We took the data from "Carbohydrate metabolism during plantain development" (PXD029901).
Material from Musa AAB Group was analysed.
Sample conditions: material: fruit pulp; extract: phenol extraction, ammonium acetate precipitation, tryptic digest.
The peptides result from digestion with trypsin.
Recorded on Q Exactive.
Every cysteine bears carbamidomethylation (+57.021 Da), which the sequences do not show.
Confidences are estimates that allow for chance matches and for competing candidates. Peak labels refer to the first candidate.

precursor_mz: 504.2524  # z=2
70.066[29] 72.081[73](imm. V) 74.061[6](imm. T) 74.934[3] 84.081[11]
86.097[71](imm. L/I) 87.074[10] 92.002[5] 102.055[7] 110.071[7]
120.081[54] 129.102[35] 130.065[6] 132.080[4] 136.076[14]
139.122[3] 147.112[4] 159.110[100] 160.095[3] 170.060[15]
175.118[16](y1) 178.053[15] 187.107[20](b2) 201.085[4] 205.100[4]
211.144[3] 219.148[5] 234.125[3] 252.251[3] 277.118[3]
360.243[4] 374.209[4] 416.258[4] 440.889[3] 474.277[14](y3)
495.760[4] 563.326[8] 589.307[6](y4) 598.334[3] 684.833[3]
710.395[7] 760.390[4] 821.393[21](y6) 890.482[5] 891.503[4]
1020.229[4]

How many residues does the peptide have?
It has 8 residues.

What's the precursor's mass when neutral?
Subtract 1.00728 from the m/z and multiply the result by 2: 1006.490 Da.

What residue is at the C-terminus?
Arginine, symbol R.

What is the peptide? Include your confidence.
SVTMDWLR
Confidence in the match: 95%

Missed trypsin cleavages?
Missed cleavages: none.

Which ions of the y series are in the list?
y1, y3, y4 and y6.